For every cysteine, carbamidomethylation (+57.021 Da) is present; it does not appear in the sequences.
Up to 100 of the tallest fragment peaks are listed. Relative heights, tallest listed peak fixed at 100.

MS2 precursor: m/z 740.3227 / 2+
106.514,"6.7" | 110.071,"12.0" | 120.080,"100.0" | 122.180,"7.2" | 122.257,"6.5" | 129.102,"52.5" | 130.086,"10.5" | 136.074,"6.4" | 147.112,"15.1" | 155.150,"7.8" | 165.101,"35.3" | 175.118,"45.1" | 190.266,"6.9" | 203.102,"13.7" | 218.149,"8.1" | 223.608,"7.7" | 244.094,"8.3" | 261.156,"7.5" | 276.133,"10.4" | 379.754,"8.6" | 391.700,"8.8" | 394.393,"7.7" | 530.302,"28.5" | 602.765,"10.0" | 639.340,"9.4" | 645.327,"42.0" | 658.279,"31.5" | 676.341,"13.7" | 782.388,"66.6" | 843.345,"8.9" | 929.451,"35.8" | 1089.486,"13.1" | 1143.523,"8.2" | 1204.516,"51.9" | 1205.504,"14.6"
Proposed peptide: FQDCFHDNIQR (confidence 99%)
Chemical formula: C63H90N20O20S | Theoretical neutral mass: 1478.6361 Da | Precursor mass error: -3.5 ppm | Protein match: Insulin-like peptide receptor,Discoidin domain-containing receptor 2 (MEDL_51160, A0A8S3TYT1) | Position in protein: 265-275 | Measured neutral mass: 1478.631 Da
Interpreted peaks:
y1 175.118
y4 530.302
y5 645.327
y6 782.388
y6 2+ 391.700
y7 929.451
y8 1089.486
y9 1204.516
y9 2+ 602.765
b2 276.133
y10-NH3 2+ 658.279
int(QD) 244.094
imm H 110.071
imm F 120.080

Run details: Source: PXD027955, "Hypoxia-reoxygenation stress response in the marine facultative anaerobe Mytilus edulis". Derived from Mytilus edulis. Conditions of this sample: material: digestive gland mitochondria; extract: phosphoprotein enrichment; treatment: normoxic control. The peptides come from proteins digested with trypsin. The experiment used Q Exactive as its mass spectrometer.